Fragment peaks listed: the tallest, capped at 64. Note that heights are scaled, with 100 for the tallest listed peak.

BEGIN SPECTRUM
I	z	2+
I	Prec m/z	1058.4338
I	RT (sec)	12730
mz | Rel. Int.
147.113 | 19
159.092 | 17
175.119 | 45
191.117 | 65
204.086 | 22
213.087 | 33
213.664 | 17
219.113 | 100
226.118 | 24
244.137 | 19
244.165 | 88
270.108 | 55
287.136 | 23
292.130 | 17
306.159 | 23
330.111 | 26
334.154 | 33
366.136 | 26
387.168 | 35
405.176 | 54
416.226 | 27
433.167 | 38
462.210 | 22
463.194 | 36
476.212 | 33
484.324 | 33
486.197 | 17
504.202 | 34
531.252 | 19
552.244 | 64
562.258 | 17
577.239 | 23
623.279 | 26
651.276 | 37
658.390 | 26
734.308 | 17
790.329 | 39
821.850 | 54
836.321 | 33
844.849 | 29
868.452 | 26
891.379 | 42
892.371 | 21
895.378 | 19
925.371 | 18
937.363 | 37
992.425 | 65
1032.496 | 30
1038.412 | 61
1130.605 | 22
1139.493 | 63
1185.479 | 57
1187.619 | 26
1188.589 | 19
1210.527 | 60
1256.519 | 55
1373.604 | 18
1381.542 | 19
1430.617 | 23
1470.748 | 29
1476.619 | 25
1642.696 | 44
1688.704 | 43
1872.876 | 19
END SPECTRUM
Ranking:
  VSC[+58.0055]LC[+58.0055]LEENVENDPC[+58.0055]KF (60%)
Observed mass: 2114.853 Da
Fragment ions:
330.11  b3-H2O
552.24  y4
1381.54  y11
1476.62  y12-H2O

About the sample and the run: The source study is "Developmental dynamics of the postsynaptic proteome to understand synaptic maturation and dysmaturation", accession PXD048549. Species listed for the study: Callithrix jacchus and Mus musculus. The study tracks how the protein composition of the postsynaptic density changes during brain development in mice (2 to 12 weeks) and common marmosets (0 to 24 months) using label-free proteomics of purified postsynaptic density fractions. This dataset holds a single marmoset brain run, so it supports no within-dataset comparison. Enzymatic digestion was performed using trypsin. MS/MS on Q Exactive HF-X, fragmentation by HCD.